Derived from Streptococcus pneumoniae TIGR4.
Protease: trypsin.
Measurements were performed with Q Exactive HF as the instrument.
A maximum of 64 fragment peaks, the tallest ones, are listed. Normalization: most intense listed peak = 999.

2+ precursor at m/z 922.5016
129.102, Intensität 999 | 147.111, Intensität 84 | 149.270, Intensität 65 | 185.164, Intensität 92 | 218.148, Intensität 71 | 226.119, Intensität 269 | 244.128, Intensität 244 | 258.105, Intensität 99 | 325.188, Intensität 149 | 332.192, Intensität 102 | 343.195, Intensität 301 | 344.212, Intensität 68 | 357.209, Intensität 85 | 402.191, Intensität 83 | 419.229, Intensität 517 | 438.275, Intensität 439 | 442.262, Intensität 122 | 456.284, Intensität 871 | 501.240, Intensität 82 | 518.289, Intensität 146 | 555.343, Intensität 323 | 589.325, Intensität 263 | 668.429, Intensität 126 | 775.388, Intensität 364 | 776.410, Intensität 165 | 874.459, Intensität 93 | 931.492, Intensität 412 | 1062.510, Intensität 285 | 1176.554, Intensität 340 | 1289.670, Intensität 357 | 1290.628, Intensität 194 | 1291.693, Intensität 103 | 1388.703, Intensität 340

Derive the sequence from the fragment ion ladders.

Given a precursor m/z of 922.5016 and a charge of 2+, the neutral mass equals 1842.989 Da.

Take water plus a proton (19.018) as the start and read the y series from the C-terminus:
y1 147.111: +128.093 = K
y2 218.148: +71.037 = A
y3 332.192: +114.044 = N
y4 419.229: +87.037 = S
y5 518.289: +99.060 = V
y6 589.325: +71.036 = A
y 775.388: +186.063 = a gap that may be W, or A + D, or E + G (this step gives no order)
y 874.459: +99.071 = V
y 931.492: +57.033 = G
y 1289.670: +358.178 = a gap, not read here
End of the y ladder to MH+: 554.33 = a gap, not read here

b ladder as read from the N-terminus, with a proton (1.007) as the base:
b 343.195: +342.188 = a gap that may be R + W (this step gives no order)
b 456.284: +113.089 = L/I
b 555.343: +99.059 = V
b 668.429: +113.086 = L/I

From b 668.429, y 931.492 and the neutral mass: 245.08 = a gap that may be M + N (this step gives no order)

Reading, N- to C-terminus: {342.188}LVL{245.08}GV{186.063}AVSNAK (unresolved stretches are given as masses). L is written for L/I.

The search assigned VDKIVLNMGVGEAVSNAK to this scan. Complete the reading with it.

- VDK: calculated 342.190, observed 342.188
- NM: calculated 245.083, observed 245.08
- GE: calculated 186.064, observed 186.063
Whole peptide: calculated 1842.987 Da, measured 1842.989.

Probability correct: 99%
Assigned peaks: 129.102: y(1)-H2O, 147.111: y(1), 218.148: y(2), 244.128: int. DK, 258.105: int. GEA, 325.188: b(3)-H2O, 332.192: y(3), 343.195: b(3), 357.209: int. DKI, 402.191: y(4)-NH3, 419.229: y(4), 438.275: b(4)-H2O, 456.284: b(4), 518.289: y(5), 555.343: b(5), 589.325: y(6), 668.429: b(6), 775.388: y(8), 874.459: y(9), 931.492: y(10), 1062.510: y(11), 1176.554: y(12), 1289.670: y(13), 1388.703: y(14)